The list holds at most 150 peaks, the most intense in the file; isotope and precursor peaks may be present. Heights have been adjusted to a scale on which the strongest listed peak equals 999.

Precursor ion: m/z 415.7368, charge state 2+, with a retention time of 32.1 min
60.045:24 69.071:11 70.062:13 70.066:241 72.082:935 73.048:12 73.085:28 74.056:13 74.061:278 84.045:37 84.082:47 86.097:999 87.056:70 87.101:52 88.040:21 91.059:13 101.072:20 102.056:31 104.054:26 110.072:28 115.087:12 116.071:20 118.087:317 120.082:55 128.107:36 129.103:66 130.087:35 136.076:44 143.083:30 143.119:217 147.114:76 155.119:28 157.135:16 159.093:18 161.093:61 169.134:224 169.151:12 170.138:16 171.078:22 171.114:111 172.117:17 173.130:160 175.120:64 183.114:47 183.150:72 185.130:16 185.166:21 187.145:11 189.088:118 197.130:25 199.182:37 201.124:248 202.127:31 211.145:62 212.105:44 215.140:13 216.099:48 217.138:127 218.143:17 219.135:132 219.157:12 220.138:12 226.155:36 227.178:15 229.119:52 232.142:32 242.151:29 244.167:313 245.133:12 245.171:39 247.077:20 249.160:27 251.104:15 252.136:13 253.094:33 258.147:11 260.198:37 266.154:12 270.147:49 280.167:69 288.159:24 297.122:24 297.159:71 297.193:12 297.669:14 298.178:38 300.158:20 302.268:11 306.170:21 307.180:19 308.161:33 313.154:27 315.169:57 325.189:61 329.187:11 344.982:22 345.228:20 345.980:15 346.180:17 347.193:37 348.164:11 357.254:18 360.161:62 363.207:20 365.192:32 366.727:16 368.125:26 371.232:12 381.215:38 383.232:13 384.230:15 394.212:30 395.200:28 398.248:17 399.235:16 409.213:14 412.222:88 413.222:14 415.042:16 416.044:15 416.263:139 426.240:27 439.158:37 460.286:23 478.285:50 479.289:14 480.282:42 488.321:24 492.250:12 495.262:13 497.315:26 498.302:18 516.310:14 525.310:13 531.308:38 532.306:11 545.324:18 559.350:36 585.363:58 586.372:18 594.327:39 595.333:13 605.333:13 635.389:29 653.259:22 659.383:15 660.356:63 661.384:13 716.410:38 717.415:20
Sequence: VTNPLSTV, probability 0.98
Precursor mass error: +5.4 ppm
Matched intensity: 55%
From protein: Angiotensinogen (AGT, F6W4R2)
Position in protein: 492-499
Order not shown by the fragments: V1-T2
Annotated peaks: Imm-S at 60.045; Imm-P at 70.066; Imm-V at 72.082; Imm-V isotope at 73.085; Imm-T at 74.061; Imm-L/I at 86.097; Imm-N at 87.056; Imm-L/I isotope at 87.101; y(1) at 118.087; ST-CO internal at 161.093; ST-H2O internal at 171.078; a(2) at 173.130; b(2)-H2O at 183.114; PL-CO internal at 183.150; ST internal at 189.088; b(2) at 201.124; b(2) isotope at 202.127; PL internal at 211.145; NP internal at 212.105; TN internal at 216.099; y(2) at 219.135; y(2) isotope at 220.138; PLS-H2O internal at 280.167; y(3)-H2O at 288.159; b(3)-H2O at 297.159; PLS internal at 298.178; y(3) at 306.170; TNP internal at 313.154; b(3) at 315.169; NPL internal at 325.189; a(4) at 384.230; b(4)-H2O at 394.212; b(4) at 412.222; b(4) isotope at 413.222; TNPL internal at 426.240; a(5) at 497.315; y(5) at 516.310; b(5) at 525.310; b(6)-H2O at 594.327; b(6)-H2O isotope at 595.333

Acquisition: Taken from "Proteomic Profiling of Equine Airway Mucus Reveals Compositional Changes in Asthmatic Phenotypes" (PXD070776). Organism of origin: Equus caballus. Experimental condition: material: airway mucus from bronchoalveolar lavage fluid; extract: Alcian Blue precipitated mucus pellet, FASP tryptic digest. The sample was digested using trypsin. Acquisition: HCD on Q Exactive HF.